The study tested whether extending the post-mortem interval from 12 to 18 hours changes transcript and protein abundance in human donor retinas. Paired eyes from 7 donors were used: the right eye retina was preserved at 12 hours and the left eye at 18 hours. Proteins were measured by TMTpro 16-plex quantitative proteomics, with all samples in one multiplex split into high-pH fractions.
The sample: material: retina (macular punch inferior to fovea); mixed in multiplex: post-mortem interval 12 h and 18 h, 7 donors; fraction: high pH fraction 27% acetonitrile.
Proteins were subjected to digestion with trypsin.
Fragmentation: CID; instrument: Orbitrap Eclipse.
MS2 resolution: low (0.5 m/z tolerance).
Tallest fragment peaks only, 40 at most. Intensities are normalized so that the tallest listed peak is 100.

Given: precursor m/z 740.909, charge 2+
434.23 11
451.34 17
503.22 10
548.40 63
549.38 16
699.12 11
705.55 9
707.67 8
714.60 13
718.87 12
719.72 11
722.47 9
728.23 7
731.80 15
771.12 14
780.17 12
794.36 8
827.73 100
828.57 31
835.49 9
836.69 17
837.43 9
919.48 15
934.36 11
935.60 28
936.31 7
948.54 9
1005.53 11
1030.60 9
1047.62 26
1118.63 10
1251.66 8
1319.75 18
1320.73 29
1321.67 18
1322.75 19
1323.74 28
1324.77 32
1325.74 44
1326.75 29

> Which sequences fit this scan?
[+304.2071]-EGGTWLGISTR
Chance of being right: 0.99

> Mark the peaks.
548.40 is b_3; 1047.62 is y_10; 549.38 is b_3 iso1; 731.80 is parent-H2O^2; 434.23 is b_1; 1005.53 is b_7; 1118.63 is b_8; 948.54 is b_6; 835.49 is b_5; 1030.60 is y_10-NH3

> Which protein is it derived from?
Transport and Golgi organization protein 2 homolog (TANGO2, Q6ICL3), residues 57 to 67.